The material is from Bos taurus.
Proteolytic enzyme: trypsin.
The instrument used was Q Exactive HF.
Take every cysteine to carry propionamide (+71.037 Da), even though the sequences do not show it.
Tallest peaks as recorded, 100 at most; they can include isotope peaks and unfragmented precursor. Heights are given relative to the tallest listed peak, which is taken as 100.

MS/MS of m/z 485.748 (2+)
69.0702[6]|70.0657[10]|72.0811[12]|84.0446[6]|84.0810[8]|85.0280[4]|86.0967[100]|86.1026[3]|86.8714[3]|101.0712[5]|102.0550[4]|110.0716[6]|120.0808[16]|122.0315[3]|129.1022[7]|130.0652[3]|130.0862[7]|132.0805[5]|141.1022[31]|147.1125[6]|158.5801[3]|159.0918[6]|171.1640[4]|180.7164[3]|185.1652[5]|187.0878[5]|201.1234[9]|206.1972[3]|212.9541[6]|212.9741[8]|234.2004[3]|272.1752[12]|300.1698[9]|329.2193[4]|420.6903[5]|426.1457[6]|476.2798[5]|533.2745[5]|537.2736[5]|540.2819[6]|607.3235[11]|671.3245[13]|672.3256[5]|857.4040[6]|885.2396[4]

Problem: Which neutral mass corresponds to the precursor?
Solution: 969.481 Da, the result of (m/z minus 1.00728) times 2.

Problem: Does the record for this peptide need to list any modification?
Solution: The answer is yes: oxidation on M5.

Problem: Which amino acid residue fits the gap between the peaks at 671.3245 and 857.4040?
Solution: Delta = 186.0795; match: tryptophan (W) (residue mass 186.0793).

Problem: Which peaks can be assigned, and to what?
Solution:
  147.11 y1
  540.28 y4
  671.32 y5
  857.40 y6
  300.17 b2
  129.10 y1-18
  130.09 y1-17
  329.22 y3-64
  607.32 y5-64
  420.69 y6-17(2+)
  272.18 a2
  72.08 imm. V
  84.08 imm. K-17
  86.10 imm. L/I
  120.08 imm. F
  159.09 imm. W
  672.33 y5+i

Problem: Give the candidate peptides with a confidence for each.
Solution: {"IWMFM[Oxidation]VK": "95%"}

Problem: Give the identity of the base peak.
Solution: What appears at m/z 86.0967 is imm. L/I, namely the immonium ion of leucine or isoleucine.